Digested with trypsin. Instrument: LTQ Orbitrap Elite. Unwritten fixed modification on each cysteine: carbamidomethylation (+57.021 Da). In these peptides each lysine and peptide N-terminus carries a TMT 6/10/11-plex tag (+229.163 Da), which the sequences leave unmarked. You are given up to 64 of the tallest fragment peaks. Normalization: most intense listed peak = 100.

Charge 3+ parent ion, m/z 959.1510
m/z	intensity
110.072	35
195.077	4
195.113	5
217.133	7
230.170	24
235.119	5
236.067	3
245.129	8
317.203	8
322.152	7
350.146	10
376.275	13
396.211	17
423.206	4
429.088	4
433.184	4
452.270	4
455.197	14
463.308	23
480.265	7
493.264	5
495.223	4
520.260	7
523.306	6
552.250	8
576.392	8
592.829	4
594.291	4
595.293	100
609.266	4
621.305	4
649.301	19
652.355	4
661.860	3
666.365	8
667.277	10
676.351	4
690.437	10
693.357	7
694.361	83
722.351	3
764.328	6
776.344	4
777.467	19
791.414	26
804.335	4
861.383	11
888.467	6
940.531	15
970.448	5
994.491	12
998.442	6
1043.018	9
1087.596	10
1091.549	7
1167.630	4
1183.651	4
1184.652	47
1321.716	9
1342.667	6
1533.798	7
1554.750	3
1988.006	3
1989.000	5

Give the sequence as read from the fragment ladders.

The 3+ precursor ion, m/z 959.1510, has neutral mass 2874.431 Da.

y series from the C-terminal end, starting value H2O + H+ (19.018):
y1 376.275: +357.257 = K(+229.16)
y2 463.308: +87.033 = S
y3 576.392: +113.084 = L/I
y4 690.437: +114.045 = N
y5 777.467: +87.030 = S
y6 940.531: +163.064 = Y
y7 1087.596: +147.065 = F
y8 1184.652: +97.056 = P
y9 1321.716: +137.064 = H
y11 1533.798: +212.082 = a gap consistent with D + P
Spacing between the final y ion and MH+: 1341.64 = a stretch that the mass alone does not identify

Take a proton (1.007) as the start and read the b series from the N-terminus:
b1 317.203: +316.196 = S with the terminal +229.16
b2 480.265: +163.062 = Y
b3 595.293: +115.028 = D
b4 694.361: +99.068 = V
b5 791.414: +97.053 = P
b6 888.467: +97.053 = P
b ion 1342.667: +454.200 = a stretch that the mass alone does not identify
b ion 1554.750: +212.083 = a gap consistent with D + P

Reading, N- to C-terminus: SYDVPP<gap 454.200><gap 212.083>HPFYSNLSK (unresolved stretches are given as masses). Any L could be I.

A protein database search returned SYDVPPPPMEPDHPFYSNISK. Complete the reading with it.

454.200 = PPME (calculated 454.189)
212.083 = PD (calculated 212.080)
The peptide's calculated mass is 2874.430 Da.

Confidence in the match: high
Labelled peaks: 110.07 (H immonium), 195.11 (internal PP), 217.13 (internal PF-CO), 230.17 (intact tag), 235.12 (internal HP), 245.13 (internal PF), 317.20 (b1), 350.15 (internal PDH), 376.28 (y1), 423.21 (internal PPPM), 452.27 (a2), 455.20 (internal PPME), 463.31 (y2), 480.27 (b2), 495.22 (internal PFYS), 520.26 (internal PPPPM), 552.25 (internal PPPME), 576.39 (y3), 592.83 (y8++), 595.29 (b3), 609.27 (internal PFYSN), 649.30 (internal PPPPME), 652.36 (y9-H2O++), 666.37 (a4), 667.28 (internal PPMEPD), 676.35 (b4-H2O), 690.44 (y4), 694.36 (b4), 722.35 (internal PFYSNI), 777.47 (y5), 791.41 (b5), 888.47 (b6), 940.53 (y6), 994.49 (y15++), 1043.02 (y16++), 1087.60 (y7), 1091.55 (y17++), 1167.63 (y8-NH3), 1184.65 (y8), 1321.72 (y9), 1342.67 (b10), 1533.80 (y11), 1554.75 (b12)